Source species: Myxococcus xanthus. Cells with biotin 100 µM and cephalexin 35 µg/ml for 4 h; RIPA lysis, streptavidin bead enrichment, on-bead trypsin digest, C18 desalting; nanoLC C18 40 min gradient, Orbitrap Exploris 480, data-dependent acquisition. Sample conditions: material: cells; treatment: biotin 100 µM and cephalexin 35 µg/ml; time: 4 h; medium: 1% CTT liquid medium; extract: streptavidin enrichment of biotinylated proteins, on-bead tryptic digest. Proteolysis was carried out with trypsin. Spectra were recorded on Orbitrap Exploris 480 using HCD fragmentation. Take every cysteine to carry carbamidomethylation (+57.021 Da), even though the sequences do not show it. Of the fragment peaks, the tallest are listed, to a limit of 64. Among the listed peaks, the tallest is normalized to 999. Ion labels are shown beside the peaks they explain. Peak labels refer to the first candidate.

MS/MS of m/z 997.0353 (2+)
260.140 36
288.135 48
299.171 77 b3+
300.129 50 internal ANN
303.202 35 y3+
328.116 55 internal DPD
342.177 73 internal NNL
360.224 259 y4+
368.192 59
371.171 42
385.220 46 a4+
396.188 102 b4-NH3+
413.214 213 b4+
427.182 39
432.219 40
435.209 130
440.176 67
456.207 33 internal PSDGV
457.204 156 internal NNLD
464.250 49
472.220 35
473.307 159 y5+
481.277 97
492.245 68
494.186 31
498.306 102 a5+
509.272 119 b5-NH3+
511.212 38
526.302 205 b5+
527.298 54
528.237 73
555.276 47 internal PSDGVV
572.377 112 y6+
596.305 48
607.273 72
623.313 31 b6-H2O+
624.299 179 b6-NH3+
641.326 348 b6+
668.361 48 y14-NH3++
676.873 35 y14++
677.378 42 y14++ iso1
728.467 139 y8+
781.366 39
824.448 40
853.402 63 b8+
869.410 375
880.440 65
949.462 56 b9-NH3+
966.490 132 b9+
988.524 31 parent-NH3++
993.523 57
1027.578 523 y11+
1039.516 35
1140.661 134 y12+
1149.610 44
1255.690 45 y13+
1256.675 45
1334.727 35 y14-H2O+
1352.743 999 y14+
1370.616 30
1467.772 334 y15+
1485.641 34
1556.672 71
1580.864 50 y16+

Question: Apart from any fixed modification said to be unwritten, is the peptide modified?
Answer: No, none to report.

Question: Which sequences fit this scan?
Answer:
1. LANNLDPDLPSDGVVIGVGK	0.99

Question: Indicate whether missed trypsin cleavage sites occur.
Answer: Zero.

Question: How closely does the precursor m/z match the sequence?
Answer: The error is +1.6 ppm, given a calculated m/z of 997.0337.

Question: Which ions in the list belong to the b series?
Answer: b3, b4, b5, b6, b8 and b9.